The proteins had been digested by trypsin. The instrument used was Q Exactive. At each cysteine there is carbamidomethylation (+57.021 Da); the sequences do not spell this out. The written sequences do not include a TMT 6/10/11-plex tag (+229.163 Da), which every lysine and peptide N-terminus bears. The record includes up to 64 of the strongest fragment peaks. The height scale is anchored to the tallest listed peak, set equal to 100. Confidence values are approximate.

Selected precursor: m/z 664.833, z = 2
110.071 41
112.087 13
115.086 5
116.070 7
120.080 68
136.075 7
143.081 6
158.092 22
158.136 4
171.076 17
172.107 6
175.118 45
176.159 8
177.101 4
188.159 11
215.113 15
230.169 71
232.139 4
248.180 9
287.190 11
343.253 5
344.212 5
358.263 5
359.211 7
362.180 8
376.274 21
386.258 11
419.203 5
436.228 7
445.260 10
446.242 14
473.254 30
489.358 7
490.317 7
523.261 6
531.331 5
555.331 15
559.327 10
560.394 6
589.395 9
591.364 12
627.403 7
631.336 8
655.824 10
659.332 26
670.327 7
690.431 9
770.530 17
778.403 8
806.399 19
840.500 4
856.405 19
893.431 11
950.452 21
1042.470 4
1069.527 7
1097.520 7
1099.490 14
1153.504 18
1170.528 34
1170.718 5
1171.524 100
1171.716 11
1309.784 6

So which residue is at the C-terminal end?
Arginine, written R.

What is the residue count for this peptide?
A total of 10 residues.

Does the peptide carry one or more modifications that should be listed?
No reportable modification.

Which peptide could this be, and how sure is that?
GGEWFSGFGR [99%]

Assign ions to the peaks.
230.169  whole tag
120.080  imm. F
175.118  y1
473.254  b3
659.332  b4
158.092  y1-NH3
950.452  b7
856.405  y7
806.399  b5
215.113  y2-NH3
112.087  imm. R-NH3
893.431  b6
287.190  b1
445.260  a3
655.824  prec-H2O^2
631.336  a4
778.403  a5
362.180  y3-NH3
436.228  y4
1069.527  a8
670.327  y6
1097.520  b8
523.261  y5
419.203  y4-NH3
344.212  b2
232.139  y2
1042.470  y9

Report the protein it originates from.
NADH dehydrogenase [ubiquinone] flavoprotein 1, mitochondrial (NEMVEDRAFT_v1g181539, A7RST7), residues 269 to 278.

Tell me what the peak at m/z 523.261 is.
The m/z 523.261 peak is y5, meaning the last 5 residues (SGFGR), charge 1+.